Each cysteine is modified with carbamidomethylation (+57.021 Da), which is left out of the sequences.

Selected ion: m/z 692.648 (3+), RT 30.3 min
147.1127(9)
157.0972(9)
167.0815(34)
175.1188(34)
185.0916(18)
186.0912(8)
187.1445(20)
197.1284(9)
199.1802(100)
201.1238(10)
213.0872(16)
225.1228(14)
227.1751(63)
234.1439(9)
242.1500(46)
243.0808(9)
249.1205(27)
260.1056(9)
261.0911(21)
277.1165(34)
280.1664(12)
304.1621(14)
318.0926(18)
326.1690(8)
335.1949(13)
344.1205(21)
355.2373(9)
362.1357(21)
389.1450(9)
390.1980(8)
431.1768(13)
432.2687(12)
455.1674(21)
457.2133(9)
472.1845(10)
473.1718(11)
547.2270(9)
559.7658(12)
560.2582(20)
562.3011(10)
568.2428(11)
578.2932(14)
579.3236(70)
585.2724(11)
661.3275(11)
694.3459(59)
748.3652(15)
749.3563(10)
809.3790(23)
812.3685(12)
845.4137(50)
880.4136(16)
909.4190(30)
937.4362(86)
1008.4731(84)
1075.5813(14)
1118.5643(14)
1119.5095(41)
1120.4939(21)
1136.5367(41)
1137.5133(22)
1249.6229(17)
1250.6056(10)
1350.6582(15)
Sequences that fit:
#1 FELSDDYPSLPSM(ox)GWTSK	very likely, 90%
Chemical formula: C93H134N20O32S
Bonds covered: 8 of 17
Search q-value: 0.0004
Protein: Beta-crystallin A2 (Cryba2, Q9JJV1)
Organism: Mus musculus
Peak labels: {"147.11": "y1", "234.14": "y2", "335.19": "y3", "578.29": "y5", "812.37": "y7", "909.42": "y8", "277.12": "b2", "390.20": "b3", "661.33": "y6-CH4SO", "748.37": "y7-CH4SO", "845.41": "y8-CH4SO", "249.12": "a2"}

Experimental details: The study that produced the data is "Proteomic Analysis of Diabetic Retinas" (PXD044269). Species: Mus musculus. The study asks how diabetes changes the retinal proteome and O-glycoproteome in mice. Retinas from streptozotocin-induced diabetic and vehicle-treated control mice were taken 12 weeks after injection and analysed by global GeLC-MS/MS proteomics, with a separate O-glycan enriched workflow. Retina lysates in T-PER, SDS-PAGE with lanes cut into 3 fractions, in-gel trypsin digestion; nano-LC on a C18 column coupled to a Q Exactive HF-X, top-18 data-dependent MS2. Recorded for this sample: strain: C57BL/6J; material: retina; extract: global proteome (no glycan enrichment). The digesting enzyme was trypsin. MS/MS fragmentation: HCD.